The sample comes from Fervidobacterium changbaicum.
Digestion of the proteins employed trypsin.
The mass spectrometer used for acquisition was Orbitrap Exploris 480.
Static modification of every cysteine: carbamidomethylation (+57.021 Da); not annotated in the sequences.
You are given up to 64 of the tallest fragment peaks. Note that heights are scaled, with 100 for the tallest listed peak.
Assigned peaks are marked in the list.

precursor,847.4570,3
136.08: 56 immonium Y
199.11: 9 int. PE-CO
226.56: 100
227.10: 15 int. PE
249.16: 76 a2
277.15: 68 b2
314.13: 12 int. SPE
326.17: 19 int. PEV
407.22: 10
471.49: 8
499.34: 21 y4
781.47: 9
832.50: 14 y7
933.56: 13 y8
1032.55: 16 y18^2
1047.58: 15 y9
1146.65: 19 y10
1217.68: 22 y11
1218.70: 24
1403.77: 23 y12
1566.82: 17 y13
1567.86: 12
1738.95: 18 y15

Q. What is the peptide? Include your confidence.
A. YLISPEVTAYWAVNTGYLPVRK
Certainty: 99%
Could also be: none close

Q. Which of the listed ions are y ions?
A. y4, y7, y8, y9, y10, y11, y12, y13, y15 and y18.

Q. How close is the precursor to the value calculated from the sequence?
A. Compared with the calculated m/z (847.4564), the error amounts to +0.7 ppm.

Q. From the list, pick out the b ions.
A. b2.

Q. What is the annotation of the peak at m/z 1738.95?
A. It is y15 at m/z 1738.95: the last 15 residues (TAYWAVNTGYLPVRK), charge 1+.